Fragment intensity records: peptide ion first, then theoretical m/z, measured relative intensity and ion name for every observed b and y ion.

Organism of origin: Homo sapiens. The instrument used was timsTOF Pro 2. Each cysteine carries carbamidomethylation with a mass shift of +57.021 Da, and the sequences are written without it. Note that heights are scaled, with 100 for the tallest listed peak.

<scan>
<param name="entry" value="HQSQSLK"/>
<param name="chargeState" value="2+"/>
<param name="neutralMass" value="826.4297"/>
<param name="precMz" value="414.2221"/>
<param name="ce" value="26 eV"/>
<mz_array>347.23 353.16 475.29 481.22 562.32 568.25 681.33 690.38</mz_array>
<intensity_array>71 33 33 17 38 36 100 53</intensity_array>
<label>"y3" "b3" "y4" "b4" "y5" "b5" "b6" "y6"</label>
</scan>

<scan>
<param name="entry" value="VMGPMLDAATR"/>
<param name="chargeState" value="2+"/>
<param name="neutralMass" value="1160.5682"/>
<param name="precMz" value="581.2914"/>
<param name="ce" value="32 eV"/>
<mz_array>231.12 276.17 288.14 347.20 385.19 418.24 516.23 533.27 646.35 744.34 777.39 874.45 886.42 931.47 1062.51</mz_array>
<intensity_array>48 32 19 17 20 63 79 85 89 17 43 71 25 100 30</intensity_array>
<label>"b2" "y2" "b3" "y3" "b4" "y4" "b5" "y5" "y6" "b7" "y7" "y8" "b9" "y9" "y10"</label>
</scan>

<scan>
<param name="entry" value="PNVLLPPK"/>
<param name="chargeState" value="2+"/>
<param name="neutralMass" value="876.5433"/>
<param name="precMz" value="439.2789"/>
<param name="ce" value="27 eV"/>
<mz_array>212.10 311.17 341.22 537.34 567.39 634.39 780.50</mz_array>
<intensity_array>52 100 46 25 54 19 21</intensity_array>
<label>"b2" "b3" "y3" "b5" "y5" "b6" "y7"</label>
</scan>

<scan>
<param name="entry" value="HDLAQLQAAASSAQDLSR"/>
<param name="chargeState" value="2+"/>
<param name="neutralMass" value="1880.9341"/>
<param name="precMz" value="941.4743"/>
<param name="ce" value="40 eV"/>
<mz_array>262.15 366.18 437.21 565.27 678.36 806.42 863.42 948.49 1076.53</mz_array>
<intensity_array>69 54 100 36 22 20 17 58 61</intensity_array>
<label>"y2" "b3" "b4" "b5" "b6" "b7" "y8" "b9" "y11"</label>
</scan>

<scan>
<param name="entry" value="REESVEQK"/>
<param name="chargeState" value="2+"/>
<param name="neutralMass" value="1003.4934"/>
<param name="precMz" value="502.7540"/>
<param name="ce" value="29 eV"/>
<mz_array>275.17 404.21 415.19 502.23 503.28 601.29 719.36 730.34 848.40 858.40</mz_array>
<intensity_array>49 29 31 46 23 82 53 100 23 34</intensity_array>
<label>"y2" "y3" "b3" "b4" "y4" "b5" "y6" "b6" "y7" "b7"</label>
</scan>